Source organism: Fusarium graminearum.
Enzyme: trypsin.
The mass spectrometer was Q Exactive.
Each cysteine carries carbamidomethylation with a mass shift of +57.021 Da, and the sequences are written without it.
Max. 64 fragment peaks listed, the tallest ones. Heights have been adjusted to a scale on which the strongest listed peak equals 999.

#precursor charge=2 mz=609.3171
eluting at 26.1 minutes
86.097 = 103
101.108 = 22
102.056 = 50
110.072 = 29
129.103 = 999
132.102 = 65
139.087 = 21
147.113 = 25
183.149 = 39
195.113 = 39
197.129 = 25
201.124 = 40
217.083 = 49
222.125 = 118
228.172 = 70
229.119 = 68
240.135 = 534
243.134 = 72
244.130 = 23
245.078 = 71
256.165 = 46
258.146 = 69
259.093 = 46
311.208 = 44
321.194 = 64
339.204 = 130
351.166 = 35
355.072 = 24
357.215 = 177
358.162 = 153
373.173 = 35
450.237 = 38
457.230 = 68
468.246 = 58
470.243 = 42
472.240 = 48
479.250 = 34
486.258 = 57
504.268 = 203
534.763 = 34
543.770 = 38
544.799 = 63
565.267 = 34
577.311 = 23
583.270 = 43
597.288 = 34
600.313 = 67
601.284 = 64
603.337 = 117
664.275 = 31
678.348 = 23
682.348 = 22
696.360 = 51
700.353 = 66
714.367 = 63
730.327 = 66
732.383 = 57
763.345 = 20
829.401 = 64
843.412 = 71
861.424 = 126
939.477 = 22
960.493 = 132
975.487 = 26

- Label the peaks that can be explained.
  {"132.102": "y1+ +L", "504.268": "y4+ +KDE", "603.337": "y5+ +V", "732.383": "y6+ +E", "861.424": "y7+ +E", "960.493": "y8+ +V", "544.799": "y9++ +K", "258.146": "b2+ +EK", "357.215": "b3+ +V", "486.258": "b4+ +E", "714.367": "b6+ +EV", "479.250": "b8++ +KD", "543.770": "b9++ +E", "243.134": "y2-H2O+", "358.162": "y3-H2O+", "843.412": "y7-H2O+", "472.240": "y8-NH3++", "240.135": "b2-H2O+", "339.204": "b3-H2O+", "468.246": "b4-H2O+", "597.288": "b5-H2O+", "696.360": "b6-H2O+", "939.477": "b8-H2O+", "470.243": "b8-H2O++", "534.763": "b9-H2O++", "102.056": "a1+", "600.313": "precursor-H2O++", "201.124": "int. VE-CO", "217.083": "int. DE-CO", "228.172": "int. KV", "229.119": "int. VE", "244.130": "int. KD", "245.078": "int. DE", "259.093": "int. EE", "373.173": "int. KDE", "457.230": "int. VEEV", "86.097": "imm. L/I", "101.108": "imm. K"}

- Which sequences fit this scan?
  EKVEEVKDEL
Conf.: almost certain

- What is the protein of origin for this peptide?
  protein disulfide-isomerase (FUG_LOCUS122192, A0A2H3HTR9, Gibberella zeae), residues 371 to 380.